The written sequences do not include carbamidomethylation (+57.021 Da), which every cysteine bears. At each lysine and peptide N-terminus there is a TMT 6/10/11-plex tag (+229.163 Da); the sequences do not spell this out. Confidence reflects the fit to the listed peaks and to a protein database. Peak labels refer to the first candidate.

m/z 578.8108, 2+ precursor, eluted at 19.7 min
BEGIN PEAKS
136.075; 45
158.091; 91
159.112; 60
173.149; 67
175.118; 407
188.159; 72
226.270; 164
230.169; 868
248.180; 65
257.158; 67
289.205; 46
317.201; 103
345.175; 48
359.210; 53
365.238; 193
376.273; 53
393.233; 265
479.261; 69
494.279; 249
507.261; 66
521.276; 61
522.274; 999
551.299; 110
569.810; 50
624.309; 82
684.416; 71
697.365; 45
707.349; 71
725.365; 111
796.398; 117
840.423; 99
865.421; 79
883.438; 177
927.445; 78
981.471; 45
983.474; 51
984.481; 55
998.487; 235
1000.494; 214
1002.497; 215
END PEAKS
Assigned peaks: y1 175.118 | y8 840.423 | b1 317.201 | b4 624.309 | b5 725.365 | b6 796.398 | b7 883.438 | y1-NH3 158.091 | y2-NH3 257.158 | b5-H2O 707.349 | b7-H2O 865.421 | a1 289.205 | a5 697.365 | precursor-H2O(2+) 569.810 | Y immonium 136.075 | whole tag 230.169
Putative peptide: SYGSTASVR, probability 0.99
Modified residues: only the fixed ones | Chemical formula: C46[13C]4H82N13[15N]O17 | Calculated monoisotopic mass: 1155.6087 Da | Bonds covered: 6 of 8 | From protein: LysM and putative peptidoglycan-binding domain-containing protein 2 (LYSMD2, Q8IV50) | Position in protein: 51-59 | Species: Homo sapiens | Neutral mass: 1155.607 Da | Residues whose order the peaks leave open: Y2-S4

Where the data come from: Material from Homo sapiens was analysed. Sample conditions: strain: SaOS-2; material: osteosarcoma cells; tmt mix: MST4 overexpression and empty vector control, three replicates each. Protease: trypsin. Fragmentation: HCD; instrument: Orbitrap Fusion.